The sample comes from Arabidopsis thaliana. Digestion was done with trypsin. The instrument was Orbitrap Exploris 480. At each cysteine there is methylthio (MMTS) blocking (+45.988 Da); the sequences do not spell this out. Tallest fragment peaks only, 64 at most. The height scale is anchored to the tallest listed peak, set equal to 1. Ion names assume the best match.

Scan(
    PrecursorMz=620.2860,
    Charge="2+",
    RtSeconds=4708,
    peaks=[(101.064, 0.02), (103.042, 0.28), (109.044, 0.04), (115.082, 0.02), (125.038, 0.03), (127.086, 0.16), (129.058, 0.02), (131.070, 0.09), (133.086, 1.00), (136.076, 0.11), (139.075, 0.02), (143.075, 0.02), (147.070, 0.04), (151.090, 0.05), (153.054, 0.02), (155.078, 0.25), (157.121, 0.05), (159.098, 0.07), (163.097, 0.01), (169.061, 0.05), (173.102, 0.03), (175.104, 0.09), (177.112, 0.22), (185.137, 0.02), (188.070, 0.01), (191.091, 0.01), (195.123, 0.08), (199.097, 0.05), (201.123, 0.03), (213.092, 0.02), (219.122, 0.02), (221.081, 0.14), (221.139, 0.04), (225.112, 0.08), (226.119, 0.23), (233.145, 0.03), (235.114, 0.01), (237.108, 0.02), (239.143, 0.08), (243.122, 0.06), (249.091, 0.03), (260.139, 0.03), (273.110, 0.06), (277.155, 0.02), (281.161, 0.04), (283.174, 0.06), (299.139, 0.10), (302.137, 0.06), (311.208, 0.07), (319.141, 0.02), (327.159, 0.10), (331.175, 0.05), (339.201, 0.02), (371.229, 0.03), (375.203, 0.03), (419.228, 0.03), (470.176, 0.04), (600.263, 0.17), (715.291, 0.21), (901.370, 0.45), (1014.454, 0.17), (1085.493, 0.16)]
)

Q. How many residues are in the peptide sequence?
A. A total of 10 residues.

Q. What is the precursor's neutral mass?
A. Evaluating 2 × (m/z − 1.00728) gives 1238.557 Da.

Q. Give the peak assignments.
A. 600.26 (y4) | 715.29 (y5 +D) | 901.37 (y6 +W) | 1014.45 (y7 +L) | 1085.49 (y8 +A) | 226.12 (b3 +GPA) | 339.20 (b4 +L) | 127.09 (a2) | 311.21 (a4) | 136.08 (Y immonium)

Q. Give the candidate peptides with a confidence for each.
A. GPALWDIYCR
How sure: 99%

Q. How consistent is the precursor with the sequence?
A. The m/z calculates to 620.2861, so the error is -0.2 ppm.

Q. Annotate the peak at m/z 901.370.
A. Ion: y6. m/z: 901.370. Corresponds to the last 6 residues (WDIYCR), charge 1+.

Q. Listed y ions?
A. y4, y5, y6, y7 and y8.